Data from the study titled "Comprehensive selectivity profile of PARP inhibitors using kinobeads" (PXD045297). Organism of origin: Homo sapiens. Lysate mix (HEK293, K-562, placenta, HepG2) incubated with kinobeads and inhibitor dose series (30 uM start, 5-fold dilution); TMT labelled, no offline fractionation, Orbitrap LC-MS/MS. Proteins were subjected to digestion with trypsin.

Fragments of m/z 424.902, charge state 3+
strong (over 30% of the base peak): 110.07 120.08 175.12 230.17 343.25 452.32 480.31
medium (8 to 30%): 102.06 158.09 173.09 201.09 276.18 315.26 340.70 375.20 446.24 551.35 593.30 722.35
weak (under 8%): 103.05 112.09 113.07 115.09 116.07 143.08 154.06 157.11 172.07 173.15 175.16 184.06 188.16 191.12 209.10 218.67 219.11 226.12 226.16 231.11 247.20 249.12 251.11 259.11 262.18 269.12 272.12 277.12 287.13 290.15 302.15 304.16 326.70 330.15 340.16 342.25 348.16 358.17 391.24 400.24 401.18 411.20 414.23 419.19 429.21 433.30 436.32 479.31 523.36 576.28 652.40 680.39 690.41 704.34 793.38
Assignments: 175.12 = y1+, 304.16 = y2+, 375.20 = y3+, 446.24 = y4+, 593.30 = y5+, 722.35 = y6+, 793.38 = y7+, 343.25 = b1+, 480.31 = b2+, 551.35 = b3+, 276.18 = b3++, 680.39 = b4+, 340.70 = b4++, 414.23 = b5++, 157.11 = y1-H2O+, 158.09 = y1-NH3+, 287.13 = y2-NH3+, 358.17 = y3-NH3+, 429.21 = y4-NH3+, 576.28 = y5-NH3+, 704.34 = y6-H2O+, 315.26 = a1+, 452.32 = a2+, 523.36 = a3+, 652.40 = a4+, 115.09 = internal AA-CO, 143.08 = internal AA, 173.09 = internal AE-CO, 191.12 = internal FA-CO, 201.09 = internal AE, 209.10 = internal HA, 219.11 = internal FA, 249.12 = internal EF-CO, 259.11 = internal EF-H2O, 272.12 = internal AAE, 277.12 = internal EF, 290.15 = internal FAA, 330.15 = internal AEF-H2O, 348.16 = internal AEF, 419.19 = internal AEFA, 102.06 = Imm-E, 110.07 = Imm-H, 112.09 = Imm-R-NH3, 120.08 = Imm-F, 230.17 = cleaved tag
Suggested sequence: [TMT6plex]-LHAEFAAER, firm
Mods: a TMT 6/10/11-plex tag on the N-terminus
Molecular formula: C54[13C]4H90N15[15N]O16
Calculated mass: 1271.6825 Da
Matched intensity: 92%
Protein match: dCTP pyrophosphatase 1 (DCTPP1, Q9H773)
Protein positions: 37-45
Organism: Homo sapiens
Residues the ladder does not order: none